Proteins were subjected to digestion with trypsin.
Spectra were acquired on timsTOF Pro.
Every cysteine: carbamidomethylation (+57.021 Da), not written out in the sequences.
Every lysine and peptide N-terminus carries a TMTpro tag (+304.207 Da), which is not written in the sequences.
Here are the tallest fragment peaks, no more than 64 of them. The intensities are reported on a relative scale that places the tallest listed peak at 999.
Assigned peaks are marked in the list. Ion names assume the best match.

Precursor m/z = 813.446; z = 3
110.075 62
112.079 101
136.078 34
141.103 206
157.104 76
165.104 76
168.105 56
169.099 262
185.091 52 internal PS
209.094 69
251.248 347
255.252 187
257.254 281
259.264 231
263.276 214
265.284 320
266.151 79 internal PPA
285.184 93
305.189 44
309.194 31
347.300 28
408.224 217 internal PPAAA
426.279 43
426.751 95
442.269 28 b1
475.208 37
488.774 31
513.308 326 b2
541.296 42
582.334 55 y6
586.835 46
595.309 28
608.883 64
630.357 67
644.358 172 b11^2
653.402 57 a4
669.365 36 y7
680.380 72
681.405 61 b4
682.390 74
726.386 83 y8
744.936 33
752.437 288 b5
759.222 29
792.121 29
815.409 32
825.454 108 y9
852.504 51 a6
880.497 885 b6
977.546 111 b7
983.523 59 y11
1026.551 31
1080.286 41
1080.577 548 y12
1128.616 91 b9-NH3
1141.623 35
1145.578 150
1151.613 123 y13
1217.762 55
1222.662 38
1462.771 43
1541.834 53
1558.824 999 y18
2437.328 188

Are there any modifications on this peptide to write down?
No, there is none to report.

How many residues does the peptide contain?
The peptide has 24 residues.

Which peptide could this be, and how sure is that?
HAPAAQPPAAAAPSAVGSPAAAPR
Assignment confidence: near certain, 99%
Lower-ranked matches: n/a

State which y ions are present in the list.
y6, y7, y8, y9, y11, y12, y13 and y18.